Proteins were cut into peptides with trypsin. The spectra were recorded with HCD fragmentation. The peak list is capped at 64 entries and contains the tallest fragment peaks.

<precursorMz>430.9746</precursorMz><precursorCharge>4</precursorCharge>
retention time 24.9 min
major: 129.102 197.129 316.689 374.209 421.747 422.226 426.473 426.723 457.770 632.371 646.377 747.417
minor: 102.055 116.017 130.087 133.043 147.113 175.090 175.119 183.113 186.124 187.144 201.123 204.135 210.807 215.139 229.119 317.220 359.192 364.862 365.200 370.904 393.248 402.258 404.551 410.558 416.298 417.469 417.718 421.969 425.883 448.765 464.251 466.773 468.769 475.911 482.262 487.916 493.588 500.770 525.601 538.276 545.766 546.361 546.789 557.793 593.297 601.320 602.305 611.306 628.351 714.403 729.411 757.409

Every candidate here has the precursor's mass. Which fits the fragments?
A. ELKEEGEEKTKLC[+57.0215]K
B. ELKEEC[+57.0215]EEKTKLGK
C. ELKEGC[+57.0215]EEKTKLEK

Answer: B
A count of matched b and y ions gives 6 for A, 11 for B and 4 for C.

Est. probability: 99%
Fragment matches: a1 (102.06) | y1-H2O (129.10) | y1-NH3 (130.09) | imm(C(cam)) (133.04) | y1 (147.11) | y2-H2O (186.12) | y2 (204.14) | a2 (215.14) | y3 (317.22) | int(EKT) (359.19) | y9(3+) (364.86) | y9(3+) isotope (365.20) | y7-H2O(2+) (393.25) | y7(2+) (402.26) | prec-H2O(4+) (426.47) | prec-NH3(4+) (426.72) | y8-H2O(2+) (457.77) | y8(2+) (466.77) | b4-H2O (482.26) | y12(3+) (493.59) | b13(3+) (525.60) | y9-NH3(2+) (538.28) | y5 (546.36) | y9(2+) (546.79) | y10-H2O(2+) (602.31) | y10(2+) (611.31)